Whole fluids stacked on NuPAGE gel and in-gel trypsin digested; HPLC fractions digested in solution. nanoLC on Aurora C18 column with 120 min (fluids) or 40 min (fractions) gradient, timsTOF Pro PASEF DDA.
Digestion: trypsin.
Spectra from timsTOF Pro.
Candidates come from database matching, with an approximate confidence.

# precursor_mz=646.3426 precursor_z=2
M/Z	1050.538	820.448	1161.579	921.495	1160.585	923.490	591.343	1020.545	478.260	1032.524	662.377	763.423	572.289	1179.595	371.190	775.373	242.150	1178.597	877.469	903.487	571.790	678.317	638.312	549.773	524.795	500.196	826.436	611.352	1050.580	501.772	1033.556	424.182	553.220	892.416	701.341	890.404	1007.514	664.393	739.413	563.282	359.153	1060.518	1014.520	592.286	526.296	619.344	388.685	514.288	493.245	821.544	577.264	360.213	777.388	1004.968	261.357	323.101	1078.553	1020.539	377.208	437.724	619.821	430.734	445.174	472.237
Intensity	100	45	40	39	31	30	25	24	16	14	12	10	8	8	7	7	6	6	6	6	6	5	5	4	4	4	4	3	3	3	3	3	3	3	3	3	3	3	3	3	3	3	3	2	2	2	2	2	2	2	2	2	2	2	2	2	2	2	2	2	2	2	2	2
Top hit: IQETGTALTTTR - very high
Modifications: none | Precursor error: -5.6 ppm | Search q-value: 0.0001 | Measured neutral mass: 1290.671 Da | Order not shown by the fragments: T10-R12
Annotated peaks:
1050.538  y10
820.448  y8
1161.579  y11-17
921.495  y9
1160.585  y11-18
591.343  y5
478.260  y4
1032.524  y10-18
662.377  y6
763.423  y7
1179.595  y11 isotope
371.190  b3
242.150  b2
1178.597  y11
903.487  y9-18
701.341  b7
359.153  internal QET
377.208  y3
472.237  b4